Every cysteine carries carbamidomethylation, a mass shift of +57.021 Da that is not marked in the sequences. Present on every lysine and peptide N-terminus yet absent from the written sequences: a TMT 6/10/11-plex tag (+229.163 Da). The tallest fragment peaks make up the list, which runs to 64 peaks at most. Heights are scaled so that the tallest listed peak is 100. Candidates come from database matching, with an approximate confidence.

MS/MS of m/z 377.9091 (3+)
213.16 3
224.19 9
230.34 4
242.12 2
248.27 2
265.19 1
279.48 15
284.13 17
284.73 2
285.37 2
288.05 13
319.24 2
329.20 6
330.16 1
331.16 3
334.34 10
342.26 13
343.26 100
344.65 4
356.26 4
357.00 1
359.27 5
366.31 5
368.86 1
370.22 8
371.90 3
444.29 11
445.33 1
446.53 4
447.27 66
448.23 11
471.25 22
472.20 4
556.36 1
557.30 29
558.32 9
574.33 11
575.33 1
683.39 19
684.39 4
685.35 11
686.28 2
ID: DVLGAAK
ID confidence: moderate
Neutral mass: 1130.705 Da
Assigned peaks: y2(2+) 224.19; y4(2+) 288.05; b5-H2O(2+) 334.34; b5(2+) 343.26; y5(2+) 344.65; y1-NH3 359.27; b2 444.29; b2 M+1 445.33; y2 447.27; y2 M+1 448.23; b3 557.30; b3 M+1 558.32; b5 685.35; b5 M+1 686.28

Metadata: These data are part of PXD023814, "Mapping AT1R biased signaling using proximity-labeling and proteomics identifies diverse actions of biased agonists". Species of origin: Homo sapiens. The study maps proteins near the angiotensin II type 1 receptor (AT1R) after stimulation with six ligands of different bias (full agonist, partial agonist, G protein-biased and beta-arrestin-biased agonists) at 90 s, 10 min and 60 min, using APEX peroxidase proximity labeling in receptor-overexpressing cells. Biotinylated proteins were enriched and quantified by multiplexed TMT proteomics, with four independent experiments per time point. Sample details: material: cells (streptavidin-enriched proximity-labeled proteins); genotype: doxycycline-inducible AT1R-APEX overexpression; extract: biotin-streptavidin enrichment; method: TMT multiplexed labeling, Orbitrap. The protein sample was treated with trypsin for digestion. These are CID spectra. Fragment masses are of low resolution, good to about 0.5 m/z.